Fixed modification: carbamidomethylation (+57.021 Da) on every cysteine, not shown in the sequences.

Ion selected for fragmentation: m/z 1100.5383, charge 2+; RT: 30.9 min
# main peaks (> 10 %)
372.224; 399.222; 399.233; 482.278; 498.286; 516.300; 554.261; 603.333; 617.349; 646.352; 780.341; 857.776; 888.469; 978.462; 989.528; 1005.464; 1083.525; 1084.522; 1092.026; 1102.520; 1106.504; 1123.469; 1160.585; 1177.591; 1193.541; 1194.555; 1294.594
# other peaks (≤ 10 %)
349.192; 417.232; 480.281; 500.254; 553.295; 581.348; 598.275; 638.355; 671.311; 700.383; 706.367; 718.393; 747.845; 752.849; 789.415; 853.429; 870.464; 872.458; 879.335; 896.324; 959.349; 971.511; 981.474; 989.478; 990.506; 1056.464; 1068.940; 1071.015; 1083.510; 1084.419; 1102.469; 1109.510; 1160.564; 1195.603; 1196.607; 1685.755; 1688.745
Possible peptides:
* TTTLVTTSTTSTPQTSTTYAH, probability 0.90
Theoretical neutral mass: 2199.0543 Da
Precursor mass error: +3.5 ppm
Share of listed intensity explained: 43%
Cleavages seen: 9 of 20
Protein match: Mucin-5AC (MUC5AC, P98088)
Protein's organism: Homo sapiens
Neutral mass: 2199.062 Da
Termini: one end was not made by the enzyme
Order taken from the database: T1-L4, S8-T9, P13-Q14, T15-H21
Fragment assignments:
b4-H2O 399.22
b4 417.23
b5-H2O 498.29
b5 516.30
b6 617.35
b7-H2O 700.38
b7 718.39
y7 780.34
b9-H2O 888.47
y9 1005.46
precursor-NH3++ 1092.03
y10 1106.50
b12-H2O 1177.59
y11 1193.54
b12 1195.60
b12 13C 1196.61
y12 1294.59

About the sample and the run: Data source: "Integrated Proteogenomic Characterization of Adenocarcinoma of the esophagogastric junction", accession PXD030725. In terms of species, the sample is from Homo sapiens. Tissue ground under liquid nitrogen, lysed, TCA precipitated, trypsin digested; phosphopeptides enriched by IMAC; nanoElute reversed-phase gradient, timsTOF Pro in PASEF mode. Sample details: material: esophagogastric junction tissue. Protein digestion was performed with trypsin.